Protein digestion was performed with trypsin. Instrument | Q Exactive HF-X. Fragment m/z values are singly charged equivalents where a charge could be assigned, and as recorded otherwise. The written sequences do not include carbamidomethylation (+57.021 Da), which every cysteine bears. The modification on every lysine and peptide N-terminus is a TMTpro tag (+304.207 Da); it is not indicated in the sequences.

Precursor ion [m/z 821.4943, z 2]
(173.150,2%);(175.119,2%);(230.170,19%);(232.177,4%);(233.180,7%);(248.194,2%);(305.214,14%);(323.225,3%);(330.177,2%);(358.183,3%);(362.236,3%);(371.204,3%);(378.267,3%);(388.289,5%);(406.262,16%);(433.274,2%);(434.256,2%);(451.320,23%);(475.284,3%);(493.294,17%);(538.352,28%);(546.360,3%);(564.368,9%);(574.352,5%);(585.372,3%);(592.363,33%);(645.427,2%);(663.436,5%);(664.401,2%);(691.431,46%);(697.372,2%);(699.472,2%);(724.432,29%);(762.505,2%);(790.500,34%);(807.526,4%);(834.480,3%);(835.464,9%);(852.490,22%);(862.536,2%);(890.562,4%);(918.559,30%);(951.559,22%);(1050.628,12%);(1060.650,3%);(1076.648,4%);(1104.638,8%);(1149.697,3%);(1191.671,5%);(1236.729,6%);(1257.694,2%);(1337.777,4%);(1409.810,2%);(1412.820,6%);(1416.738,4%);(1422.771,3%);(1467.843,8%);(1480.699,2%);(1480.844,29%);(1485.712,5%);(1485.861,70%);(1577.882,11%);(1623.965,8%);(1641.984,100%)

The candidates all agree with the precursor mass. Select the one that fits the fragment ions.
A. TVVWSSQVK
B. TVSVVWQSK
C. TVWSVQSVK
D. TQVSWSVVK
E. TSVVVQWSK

E. The matched b and y ions number 4 for A, 12 for B, 4 for C, 4 for D and 16 for E.

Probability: 0.99
Peak annotations: 305.214 = tag ion, 378.267 = a1, 406.262 = b1, 451.320 = y1, 475.284 = b2-H2O, 493.294 = b2, 538.352 = y2, 564.368 = a3, 574.352 = b3-H2O, 592.363 = b3, 663.436 = a4, 691.431 = b4, 724.432 = y3, 762.505 = a5, 790.500 = b5, 834.480 = y4-H2O, 835.464 = y4-NH3, 852.490 = y4, 890.562 = a6, 918.559 = b6, 951.559 = y5, 1050.628 = y6, 1076.648 = a7, 1104.638 = b7, 1149.697 = y7, 1191.671 = b8, 1236.729 = y8, 1641.984 = precursor